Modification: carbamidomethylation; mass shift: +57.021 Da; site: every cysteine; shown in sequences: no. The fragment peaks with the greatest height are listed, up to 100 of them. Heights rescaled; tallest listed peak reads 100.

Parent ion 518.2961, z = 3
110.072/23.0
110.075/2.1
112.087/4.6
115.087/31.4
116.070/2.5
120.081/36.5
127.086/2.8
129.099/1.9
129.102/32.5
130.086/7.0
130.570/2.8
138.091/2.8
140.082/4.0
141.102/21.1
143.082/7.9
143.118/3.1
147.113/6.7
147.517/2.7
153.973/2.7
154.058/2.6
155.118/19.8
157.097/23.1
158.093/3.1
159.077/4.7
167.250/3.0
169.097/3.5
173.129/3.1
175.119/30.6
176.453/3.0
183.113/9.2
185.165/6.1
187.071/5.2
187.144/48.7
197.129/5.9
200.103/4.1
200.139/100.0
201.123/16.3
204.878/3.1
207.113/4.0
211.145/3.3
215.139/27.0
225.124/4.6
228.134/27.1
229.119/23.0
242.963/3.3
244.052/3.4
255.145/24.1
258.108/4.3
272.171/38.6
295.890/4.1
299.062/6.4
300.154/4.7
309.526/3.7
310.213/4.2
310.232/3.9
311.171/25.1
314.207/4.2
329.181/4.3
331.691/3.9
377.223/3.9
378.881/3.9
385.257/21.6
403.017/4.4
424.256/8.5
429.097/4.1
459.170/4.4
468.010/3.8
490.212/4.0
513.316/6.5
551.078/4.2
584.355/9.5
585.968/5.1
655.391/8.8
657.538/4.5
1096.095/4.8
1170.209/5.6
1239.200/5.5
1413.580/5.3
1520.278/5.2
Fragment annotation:
m/z 175.119: y(1) +R
m/z 272.171: y(2) +P
m/z 385.257: y(3) +L
m/z 513.316: y(4) +Q
m/z 584.355: y(5) +A
m/z 655.391: y(6) +A
m/z 228.134: b(2) +NI
m/z 329.181: b(3) +T
m/z 158.093: y(1)-NH3
m/z 255.145: y(2)-NH3
m/z 311.171: b(3)-H2O
m/z 424.256: b(4)-H2O
m/z 200.139: a(2)
m/z 258.108: internal DAA
m/z 300.154: internal LDA
m/z 314.207: internal TIV
m/z 112.087: Imm-R-NH3
Candidate: NITIVELDAAQLPR (very high)
Formula: C68H117N19O22; Calculated monoisotopic mass: 1551.8621 Da; Explained intensity: 39%; Bond coverage: 8 of 13; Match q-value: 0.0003; Measured neutral mass: 1551.866 Da; Order not shown by the fragments: N1-I2, I4-D8

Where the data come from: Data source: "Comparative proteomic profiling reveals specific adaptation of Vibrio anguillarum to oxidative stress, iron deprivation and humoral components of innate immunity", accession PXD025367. The sample is from Vibrio anguillarum. Protein digestion was performed with trypsin. The instrument in this experiment was Q Exactive; ions were fragmented by HCD.